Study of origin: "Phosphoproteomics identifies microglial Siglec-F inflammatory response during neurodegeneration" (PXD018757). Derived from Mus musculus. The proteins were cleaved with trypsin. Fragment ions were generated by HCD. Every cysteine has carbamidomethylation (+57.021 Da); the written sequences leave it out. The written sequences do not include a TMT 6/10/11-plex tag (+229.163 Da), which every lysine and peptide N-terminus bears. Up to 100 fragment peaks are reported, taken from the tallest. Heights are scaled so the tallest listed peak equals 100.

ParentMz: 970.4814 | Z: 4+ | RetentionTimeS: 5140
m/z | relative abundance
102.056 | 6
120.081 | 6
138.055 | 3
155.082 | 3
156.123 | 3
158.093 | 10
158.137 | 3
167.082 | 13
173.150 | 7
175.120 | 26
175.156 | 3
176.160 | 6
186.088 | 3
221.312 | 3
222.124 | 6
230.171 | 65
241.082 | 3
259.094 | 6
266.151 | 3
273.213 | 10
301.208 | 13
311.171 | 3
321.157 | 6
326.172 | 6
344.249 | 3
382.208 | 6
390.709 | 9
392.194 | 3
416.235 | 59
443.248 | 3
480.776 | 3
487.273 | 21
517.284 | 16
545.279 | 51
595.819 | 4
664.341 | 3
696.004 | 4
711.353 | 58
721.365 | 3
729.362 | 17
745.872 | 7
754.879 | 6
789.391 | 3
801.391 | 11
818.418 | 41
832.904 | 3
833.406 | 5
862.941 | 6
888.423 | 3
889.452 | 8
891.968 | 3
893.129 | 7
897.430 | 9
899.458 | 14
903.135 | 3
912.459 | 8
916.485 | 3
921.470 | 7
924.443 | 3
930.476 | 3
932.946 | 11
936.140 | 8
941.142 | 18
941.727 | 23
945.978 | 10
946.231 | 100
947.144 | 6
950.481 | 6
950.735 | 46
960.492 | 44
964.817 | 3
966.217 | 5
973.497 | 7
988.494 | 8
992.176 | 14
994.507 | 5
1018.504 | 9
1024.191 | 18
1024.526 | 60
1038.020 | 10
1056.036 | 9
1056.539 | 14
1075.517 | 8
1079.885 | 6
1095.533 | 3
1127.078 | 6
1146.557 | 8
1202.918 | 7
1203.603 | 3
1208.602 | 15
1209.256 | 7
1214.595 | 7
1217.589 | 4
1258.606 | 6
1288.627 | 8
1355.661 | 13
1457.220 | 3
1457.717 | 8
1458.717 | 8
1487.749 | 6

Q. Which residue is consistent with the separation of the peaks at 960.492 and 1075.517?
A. The residue mass of aspartate (D) is 115.027, which matches the gap of 115.025.

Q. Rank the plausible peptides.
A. ADEPS[+79.9663]PPAEEKDEGGGKEAAADAAPGPSASFR
Confidence: 0.99
Other possibilities: -

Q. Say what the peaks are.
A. {"102.056": "immonium E", "120.081": "immonium F", "158.093": "y_1-NH3", "175.120": "y_1", "230.171": "tag ion", "266.151": "internal PPA", "273.213": "a_1", "301.208": "b_1", "392.194": "y_3-NH3", "416.235": "b_2", "517.284": "a_3", "545.279": "b_3", "664.341": "y_6", "711.353": "b_5-H3PO4", "721.365": "y_7", "801.391": "y_8-NH3", "818.418": "y_8", "889.452": "y_9", "916.485": "y_17^2+", "945.978": "prec-H3PO4^4+", "960.492": "y_10", "966.217": "prec-NH3^4+", "973.497": "y_19^2+", "1024.191": "y_27^3+", "1024.526": "y_27^3+ iso1", "1038.020": "y_20^2+", "1075.517": "y_11", "1095.533": "y_21^2+", "1146.557": "y_12", "1217.589": "y_13", "1288.627": "y_14"}

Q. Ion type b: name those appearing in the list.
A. b1, b2 and b3.

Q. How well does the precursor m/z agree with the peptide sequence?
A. The computed m/z is 970.4727; the error is therefore +9.0 ppm.

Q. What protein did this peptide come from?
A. General transcription factor 3C polypeptide 4 (Gtf3c4, Q8BMQ2), residues 13 to 44.

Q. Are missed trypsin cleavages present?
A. 2 skipped, after K11 and K17.